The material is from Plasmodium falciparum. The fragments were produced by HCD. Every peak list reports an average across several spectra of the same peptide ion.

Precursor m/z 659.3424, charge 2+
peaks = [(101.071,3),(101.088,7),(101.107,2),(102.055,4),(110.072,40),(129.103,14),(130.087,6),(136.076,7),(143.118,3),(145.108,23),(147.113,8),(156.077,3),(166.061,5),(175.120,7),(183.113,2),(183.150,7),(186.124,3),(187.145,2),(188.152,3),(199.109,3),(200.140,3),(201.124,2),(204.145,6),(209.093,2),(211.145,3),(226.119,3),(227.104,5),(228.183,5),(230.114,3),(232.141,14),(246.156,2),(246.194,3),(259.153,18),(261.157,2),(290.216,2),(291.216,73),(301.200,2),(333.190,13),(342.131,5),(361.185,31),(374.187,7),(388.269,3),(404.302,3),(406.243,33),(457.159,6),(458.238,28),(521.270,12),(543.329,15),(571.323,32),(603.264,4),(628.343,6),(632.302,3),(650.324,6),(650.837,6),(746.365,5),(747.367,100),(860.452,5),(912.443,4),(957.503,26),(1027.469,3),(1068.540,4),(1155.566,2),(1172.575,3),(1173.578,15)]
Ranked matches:
1. (itraq4)-SEPIPEDDK(itraq4): confident
Mods: an iTRAQ 4-plex tag on the N-terminus and an iTRAQ 4-plex tag on K9; Molecular formula: C51[13C]6H92N12[15N]2O21; Theoretical neutral mass: 1316.6703 Da; Share of listed intensity explained: 69%; Cleavages seen: 7 of 8
Fragment ions: 291.216 (y1); 406.243 (y2); 521.270 (y3); 747.367 (y5); 374.187 (y5++); 860.452 (y6); 957.503 (y7); 232.141 (b1); 361.185 (b2); 458.238 (b3); 571.323 (b4); 912.443 (b7); 1027.469 (b8); 632.302 (y4-H2O); 1068.540 (y8-H2O); 204.145 (a1); 333.190 (a2); 543.329 (a4); 650.837 (prec-NH3++); 183.150 (internal PI-CO); 199.109 (internal EP-CO); 209.093 (internal EP-H2O); 211.145 (internal PI); 227.104 (internal EP); 342.131 (internal PED); 457.159 (internal PEDD); 102.055 (imm. E); 145.108 (whole tag)